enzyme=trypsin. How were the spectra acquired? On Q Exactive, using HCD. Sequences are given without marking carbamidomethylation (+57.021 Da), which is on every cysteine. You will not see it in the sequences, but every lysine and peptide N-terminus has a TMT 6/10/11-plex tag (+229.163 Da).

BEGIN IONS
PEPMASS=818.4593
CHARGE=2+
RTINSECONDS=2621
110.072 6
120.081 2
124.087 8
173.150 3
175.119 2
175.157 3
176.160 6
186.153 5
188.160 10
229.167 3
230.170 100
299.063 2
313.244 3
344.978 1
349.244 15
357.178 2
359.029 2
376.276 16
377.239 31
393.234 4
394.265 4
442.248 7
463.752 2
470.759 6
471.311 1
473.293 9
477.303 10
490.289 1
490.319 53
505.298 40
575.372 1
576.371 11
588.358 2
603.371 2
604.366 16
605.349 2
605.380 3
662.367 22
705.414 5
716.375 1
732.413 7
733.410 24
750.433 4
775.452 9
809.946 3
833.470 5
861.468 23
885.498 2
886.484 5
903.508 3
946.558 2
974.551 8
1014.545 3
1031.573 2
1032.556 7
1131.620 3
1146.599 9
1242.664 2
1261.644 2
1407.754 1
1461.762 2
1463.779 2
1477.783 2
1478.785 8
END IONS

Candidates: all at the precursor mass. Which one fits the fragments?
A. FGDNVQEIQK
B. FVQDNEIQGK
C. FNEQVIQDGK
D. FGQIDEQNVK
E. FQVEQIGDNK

Which one? E, FQVEQIGDNK. b and y ions matched: 2 for A, 4 for B, 2 for C, 2 for D and 16 for E.

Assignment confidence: confident, 99%
Explained peaks: y1 (376.276) | y2 (490.319) | y3 (605.349) | y4 (662.367) | y5 (775.452) | y6 (903.508) | y7 (1032.556) | y8 (1131.620) | b1 (377.239) | b2 (505.298) | b3 (604.366) | b4 (733.410) | b5 (861.468) | b6 (974.551) | b7 (1031.573) | b8 (1146.599) | y2-NH3 (473.293) | y6-H2O (885.498) | y6-NH3 (886.484) | y9-NH3 (1242.664) | b4-NH3 (716.375) | b7-NH3 (1014.545) | a1 (349.244) | a2 (477.303) | a3 (576.371) | a4 (705.414) | a5 (833.470) | a6 (946.558) | p-NH3^2 (809.946) | int QVE (357.178) | immonium F (120.081) | tag ion (230.170)